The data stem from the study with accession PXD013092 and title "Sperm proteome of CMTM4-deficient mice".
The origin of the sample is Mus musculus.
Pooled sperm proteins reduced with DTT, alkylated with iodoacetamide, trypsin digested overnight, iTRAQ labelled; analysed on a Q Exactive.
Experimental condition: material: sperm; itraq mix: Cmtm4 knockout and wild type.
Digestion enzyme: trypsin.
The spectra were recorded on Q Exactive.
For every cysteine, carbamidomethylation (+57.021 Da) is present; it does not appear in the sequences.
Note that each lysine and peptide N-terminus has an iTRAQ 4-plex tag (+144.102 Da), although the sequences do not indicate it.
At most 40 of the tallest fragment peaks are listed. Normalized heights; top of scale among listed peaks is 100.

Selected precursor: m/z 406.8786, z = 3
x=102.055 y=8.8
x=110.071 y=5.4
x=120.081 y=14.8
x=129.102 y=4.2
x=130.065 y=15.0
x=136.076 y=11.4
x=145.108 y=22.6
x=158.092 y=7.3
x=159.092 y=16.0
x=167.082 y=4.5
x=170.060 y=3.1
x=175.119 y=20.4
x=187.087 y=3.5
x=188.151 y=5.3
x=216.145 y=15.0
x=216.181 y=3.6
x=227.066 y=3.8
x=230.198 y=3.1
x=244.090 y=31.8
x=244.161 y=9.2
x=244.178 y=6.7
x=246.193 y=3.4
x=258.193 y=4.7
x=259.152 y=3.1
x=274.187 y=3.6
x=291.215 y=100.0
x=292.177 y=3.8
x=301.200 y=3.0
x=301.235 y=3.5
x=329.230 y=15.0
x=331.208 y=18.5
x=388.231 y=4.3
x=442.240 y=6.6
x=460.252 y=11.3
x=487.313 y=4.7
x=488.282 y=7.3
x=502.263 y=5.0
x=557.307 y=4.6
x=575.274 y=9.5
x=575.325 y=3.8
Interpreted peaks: y(1) +R 175.119, y(2) +V 274.187, y(3) +G 331.208, y(4) +E 460.252, y(5) +D 575.274, b(1) +A 216.145, b(2) +L 329.230, y(1)-NH3 158.092, y(4)-H2O 442.240, a(1) 188.151, a(2) 301.235, a(3) 487.313, imm(E) 102.055, imm(W) 159.092, whole tag 145.108
Candidates:
1. ALWEDEGVR | 99%
Molecular formula: C51[13C]3H83N14[15N]O17
Explained intensity: 39%
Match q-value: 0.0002
Protein: Guanine nucleotide-binding protein G(s) subunit alpha isoforms XLas (Gnas, Q6R0H7)
Residues: 891-899
Protein's organism: Mus musculus
Stretches of unproven order: W3-E4